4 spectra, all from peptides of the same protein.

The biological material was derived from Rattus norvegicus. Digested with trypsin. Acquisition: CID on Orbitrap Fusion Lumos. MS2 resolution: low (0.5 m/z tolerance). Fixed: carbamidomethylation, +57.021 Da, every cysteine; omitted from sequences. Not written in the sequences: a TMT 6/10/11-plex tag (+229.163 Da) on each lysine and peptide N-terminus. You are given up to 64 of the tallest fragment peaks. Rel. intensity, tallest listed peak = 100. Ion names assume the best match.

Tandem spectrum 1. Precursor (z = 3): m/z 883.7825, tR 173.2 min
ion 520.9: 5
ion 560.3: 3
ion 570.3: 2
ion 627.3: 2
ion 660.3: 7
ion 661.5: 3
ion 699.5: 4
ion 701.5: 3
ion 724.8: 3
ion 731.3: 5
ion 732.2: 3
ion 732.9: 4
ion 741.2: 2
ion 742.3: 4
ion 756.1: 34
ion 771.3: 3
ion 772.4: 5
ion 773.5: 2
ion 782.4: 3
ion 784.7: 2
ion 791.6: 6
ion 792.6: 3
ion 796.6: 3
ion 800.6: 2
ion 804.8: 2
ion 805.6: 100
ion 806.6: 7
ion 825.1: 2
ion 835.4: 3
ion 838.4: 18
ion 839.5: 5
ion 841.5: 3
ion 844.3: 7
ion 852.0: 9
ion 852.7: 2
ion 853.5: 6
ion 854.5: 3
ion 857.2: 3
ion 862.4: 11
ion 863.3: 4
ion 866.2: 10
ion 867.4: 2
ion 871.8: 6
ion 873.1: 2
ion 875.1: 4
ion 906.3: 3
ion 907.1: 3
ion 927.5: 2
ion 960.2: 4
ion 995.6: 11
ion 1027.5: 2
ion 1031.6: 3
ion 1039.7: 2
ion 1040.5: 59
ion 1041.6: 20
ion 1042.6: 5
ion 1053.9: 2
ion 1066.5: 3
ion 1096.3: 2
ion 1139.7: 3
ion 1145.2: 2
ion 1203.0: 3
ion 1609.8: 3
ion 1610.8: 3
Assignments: 660.3 [y6], 731.3 [y7 +A], 844.3 [y8 +I], 1040.5 [y10 +PV], 520.9 [y10^2+], 1139.7 [y11 +V], 800.6 [y15^2+], 906.3 [y17^2+ +PD], 1031.6 [y19^2+ +HI], 838.4 [b5], 756.1 [b11^2+], 1609.8 [b12 +V], 805.6 [b12^2+], 960.2 [b15^2+ +PVI], 995.6 [b16^2+ +A], 560.3 [a3], 661.5 [y6 iso1], 732.2 [y7 iso1], 839.5 [b5 iso1], 1041.6 [y10 iso1], 1610.8 [b12 iso1]
Candidates, best first:
  NDEHIPDSPYLVPVIAPSDDAR [99%]

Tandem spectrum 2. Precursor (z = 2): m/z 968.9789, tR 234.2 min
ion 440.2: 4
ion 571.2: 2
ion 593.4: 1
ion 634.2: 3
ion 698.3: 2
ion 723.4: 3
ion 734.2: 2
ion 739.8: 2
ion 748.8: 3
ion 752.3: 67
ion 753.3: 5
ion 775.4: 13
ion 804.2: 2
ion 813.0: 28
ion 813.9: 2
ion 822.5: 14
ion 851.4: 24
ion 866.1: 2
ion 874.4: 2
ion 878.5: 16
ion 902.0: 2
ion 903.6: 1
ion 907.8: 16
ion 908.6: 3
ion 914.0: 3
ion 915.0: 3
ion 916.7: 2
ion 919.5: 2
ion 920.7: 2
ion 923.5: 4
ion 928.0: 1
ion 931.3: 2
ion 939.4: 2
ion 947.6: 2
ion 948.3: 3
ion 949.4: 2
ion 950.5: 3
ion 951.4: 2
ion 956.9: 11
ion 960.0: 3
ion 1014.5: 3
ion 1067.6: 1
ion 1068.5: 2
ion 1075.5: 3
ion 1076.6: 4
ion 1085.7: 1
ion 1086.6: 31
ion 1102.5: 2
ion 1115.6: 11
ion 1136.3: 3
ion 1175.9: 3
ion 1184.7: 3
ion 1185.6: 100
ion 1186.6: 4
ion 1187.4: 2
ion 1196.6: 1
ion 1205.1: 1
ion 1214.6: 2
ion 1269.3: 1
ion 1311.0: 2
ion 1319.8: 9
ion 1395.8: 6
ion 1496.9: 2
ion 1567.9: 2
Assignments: 752.3 [y7], 851.4 [y8 +V], 1014.5 [y9 +Y], 1115.6 [y10 +T], 723.4 [b5], 822.5 [b6 +V], 923.5 [b7 +T], 1086.6 [b8 +Y], 1185.6 [b9 +V], 1395.8 [b11 +PL], 1496.9 [b12 +T], 960.0 [precursor-H2O^2+], 753.3 [y7 iso1], 1186.6 [b9 iso1]
Candidates, best first:
  DGSYAVTYVPLTAGMY [99%]

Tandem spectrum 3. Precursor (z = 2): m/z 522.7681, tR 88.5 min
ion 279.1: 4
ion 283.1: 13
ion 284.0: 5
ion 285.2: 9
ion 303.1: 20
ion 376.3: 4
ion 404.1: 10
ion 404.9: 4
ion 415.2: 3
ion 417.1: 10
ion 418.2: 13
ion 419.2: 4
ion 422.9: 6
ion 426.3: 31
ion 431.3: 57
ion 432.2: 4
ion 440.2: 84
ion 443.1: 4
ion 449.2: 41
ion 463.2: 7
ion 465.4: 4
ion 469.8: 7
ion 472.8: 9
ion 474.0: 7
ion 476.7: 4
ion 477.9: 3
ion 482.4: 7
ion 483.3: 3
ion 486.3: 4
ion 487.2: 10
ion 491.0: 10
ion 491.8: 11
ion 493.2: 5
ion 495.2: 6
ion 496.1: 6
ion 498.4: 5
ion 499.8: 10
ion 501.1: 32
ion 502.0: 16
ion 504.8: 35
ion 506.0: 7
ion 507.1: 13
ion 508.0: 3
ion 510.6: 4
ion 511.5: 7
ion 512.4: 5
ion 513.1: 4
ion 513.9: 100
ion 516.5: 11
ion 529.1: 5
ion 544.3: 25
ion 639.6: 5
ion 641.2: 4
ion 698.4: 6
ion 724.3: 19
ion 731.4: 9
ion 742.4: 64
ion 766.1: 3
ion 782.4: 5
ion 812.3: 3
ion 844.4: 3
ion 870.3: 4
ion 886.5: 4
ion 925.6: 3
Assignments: 303.1 [y2 +HF], 404.1 [y3 +T], 501.1 [y4 +P], 415.2 [b2 +AN], 544.3 [b3 +E], 742.4 [b5 +PT], 440.2 [b6^2+ +H], 285.2 [y2-H2O], 724.3 [b5-H2O], 513.9 [precursor-H2O^2+], 404.9 [y3 iso1]
Candidates, best first:
  ANEPTHF [95%]

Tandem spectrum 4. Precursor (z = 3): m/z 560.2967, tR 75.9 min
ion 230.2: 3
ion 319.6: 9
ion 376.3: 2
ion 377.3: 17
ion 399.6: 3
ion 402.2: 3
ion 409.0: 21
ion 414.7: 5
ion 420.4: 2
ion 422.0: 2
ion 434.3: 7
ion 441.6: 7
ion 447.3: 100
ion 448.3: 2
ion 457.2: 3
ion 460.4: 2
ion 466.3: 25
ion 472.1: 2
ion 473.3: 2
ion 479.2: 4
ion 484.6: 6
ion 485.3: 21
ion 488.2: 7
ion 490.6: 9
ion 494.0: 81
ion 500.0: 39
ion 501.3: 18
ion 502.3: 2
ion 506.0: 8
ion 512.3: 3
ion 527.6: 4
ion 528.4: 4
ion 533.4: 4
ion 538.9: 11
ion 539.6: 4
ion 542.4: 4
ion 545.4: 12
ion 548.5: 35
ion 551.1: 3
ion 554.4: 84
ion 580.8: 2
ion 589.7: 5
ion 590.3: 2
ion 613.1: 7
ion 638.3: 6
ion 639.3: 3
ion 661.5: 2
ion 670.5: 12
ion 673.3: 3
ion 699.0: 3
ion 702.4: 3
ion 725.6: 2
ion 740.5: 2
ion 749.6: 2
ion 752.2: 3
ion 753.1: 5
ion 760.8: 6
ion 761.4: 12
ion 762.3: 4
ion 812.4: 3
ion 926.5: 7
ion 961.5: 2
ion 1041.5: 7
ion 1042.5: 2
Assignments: 812.4 [y5], 926.5 [y6 +N], 1041.5 [y7 +D], 589.7 [y8^2+ +H], 402.2 [b2 +AT], 501.3 [b3 +V], 638.3 [b4 +H], 319.6 [b4^2+], 377.3 [b5^2+ +D], 434.3 [b6^2+ +N], 409.0 [b7^3+ +K], 670.5 [b8^2+ +D], 447.3 [b8^3+], 699.0 [b9^2+ +G], 466.3 [b9^3+], 749.6 [b10^2+ +T], 500.0 [b10^3+], 554.4 [precursor-H2O^3+], 502.3 [b3 iso1], 1042.5 [y7 iso1]
Candidates, best first:
  ATVHDNKDGTY [99%]

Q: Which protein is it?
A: Filamin B (Flnb, A0A0G2JXT8).